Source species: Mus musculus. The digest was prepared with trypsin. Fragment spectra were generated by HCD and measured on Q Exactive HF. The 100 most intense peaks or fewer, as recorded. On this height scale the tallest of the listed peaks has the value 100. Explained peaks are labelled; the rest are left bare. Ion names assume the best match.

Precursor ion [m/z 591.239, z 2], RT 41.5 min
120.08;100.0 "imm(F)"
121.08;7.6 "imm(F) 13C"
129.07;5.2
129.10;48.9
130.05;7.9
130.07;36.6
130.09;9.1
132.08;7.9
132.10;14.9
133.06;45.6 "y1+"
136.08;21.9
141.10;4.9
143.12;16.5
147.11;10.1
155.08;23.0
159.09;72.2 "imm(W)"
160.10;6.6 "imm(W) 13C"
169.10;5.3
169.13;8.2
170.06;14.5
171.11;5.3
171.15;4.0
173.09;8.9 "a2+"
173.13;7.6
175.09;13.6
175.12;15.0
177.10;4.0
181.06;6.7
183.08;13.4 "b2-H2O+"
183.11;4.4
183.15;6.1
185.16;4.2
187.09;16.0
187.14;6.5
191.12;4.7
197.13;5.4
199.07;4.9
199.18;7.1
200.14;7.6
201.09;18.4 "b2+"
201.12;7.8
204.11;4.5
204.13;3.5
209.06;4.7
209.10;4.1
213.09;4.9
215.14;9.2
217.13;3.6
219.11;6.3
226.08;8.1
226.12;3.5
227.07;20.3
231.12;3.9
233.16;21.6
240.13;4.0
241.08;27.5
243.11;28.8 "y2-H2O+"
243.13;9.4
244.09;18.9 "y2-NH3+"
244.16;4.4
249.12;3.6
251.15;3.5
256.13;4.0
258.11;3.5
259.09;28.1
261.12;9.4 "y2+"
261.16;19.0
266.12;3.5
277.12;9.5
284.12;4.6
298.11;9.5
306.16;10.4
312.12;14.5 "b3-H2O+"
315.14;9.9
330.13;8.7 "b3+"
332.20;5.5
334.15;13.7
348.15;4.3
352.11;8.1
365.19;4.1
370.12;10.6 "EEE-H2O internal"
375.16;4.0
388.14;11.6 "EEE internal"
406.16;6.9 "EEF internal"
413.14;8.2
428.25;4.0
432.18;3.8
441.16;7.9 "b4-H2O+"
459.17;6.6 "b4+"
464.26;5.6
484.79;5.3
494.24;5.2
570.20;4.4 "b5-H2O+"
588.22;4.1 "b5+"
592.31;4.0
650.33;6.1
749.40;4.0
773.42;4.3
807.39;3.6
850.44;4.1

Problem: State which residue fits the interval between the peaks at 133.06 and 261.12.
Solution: The gap is 128.06, which matches glutamine (Q), residue mass 128.06.

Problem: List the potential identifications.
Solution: EAEEEFWQN
Estimated probability: 0.99

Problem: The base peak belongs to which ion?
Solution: m/z 120.08 is identified as imm(F), representing the immonium ion of phenylalanine.

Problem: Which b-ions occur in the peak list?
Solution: b2, b3, b4 and b5.

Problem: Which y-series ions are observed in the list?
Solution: y1 and y2.